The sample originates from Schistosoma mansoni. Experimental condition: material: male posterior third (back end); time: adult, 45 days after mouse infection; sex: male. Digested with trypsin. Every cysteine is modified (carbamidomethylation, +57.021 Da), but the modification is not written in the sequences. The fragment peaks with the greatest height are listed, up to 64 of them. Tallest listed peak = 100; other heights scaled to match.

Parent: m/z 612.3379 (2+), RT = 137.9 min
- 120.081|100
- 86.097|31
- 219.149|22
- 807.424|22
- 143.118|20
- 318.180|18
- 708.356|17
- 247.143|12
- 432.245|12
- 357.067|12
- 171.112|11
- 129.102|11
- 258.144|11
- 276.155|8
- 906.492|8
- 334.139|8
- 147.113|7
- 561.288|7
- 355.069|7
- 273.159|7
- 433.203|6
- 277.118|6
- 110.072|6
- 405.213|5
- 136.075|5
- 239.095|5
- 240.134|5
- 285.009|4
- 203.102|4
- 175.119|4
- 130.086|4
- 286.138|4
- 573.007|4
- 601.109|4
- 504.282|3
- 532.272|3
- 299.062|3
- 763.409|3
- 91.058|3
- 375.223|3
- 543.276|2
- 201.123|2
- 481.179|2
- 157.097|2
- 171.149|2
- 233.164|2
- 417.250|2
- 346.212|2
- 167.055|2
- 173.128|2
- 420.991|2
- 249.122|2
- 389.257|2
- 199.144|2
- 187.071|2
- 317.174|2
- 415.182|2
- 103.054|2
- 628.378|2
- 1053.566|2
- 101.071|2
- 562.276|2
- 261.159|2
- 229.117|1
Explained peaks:
  147.113 y1 +K
  276.155 y2 +E
  375.223 y3 +V
  432.245 y4 +G
  561.288 y5 +E
  708.356 y6 +F
  807.424 y7 +V
  906.492 y8 +V
  1053.566 y9 +F
  171.112 b2 +GL
  318.180 b3 +F
  417.250 b4 +V
  129.102 y1-H2O
  130.086 y1-NH3
  258.144 y2-H2O
  543.276 y5-H2O
  143.118 a2
  389.257 a4
  157.097 int. GV
  171.149 int. VV-CO
  187.071 int. EG
  199.144 int. VV
  201.123 int. VE-CO
  219.149 int. FV-CO
  229.117 int. VE
  233.164 int. LF-CO
  247.143 int. FV
  249.122 int. FE-CO
  261.159 int. LF
  277.118 int. FE
  286.138 int. EGV
  334.139 int. FEG
  346.212 int. FVV
  415.182 int. EGVE
  86.097 imm(L/I)
  120.081 imm(F)
Proposed sequence: GLFVVFEGVEK - high
Modifications: none; Elemental formula: C59H90N12O16; Explained intensity: 78%; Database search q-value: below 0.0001; Protein match: dTMP kinase (C4PXA6); Residues: 8-18; Neutral mass: 1222.661 Da; Stretches of unproven order: G1-L2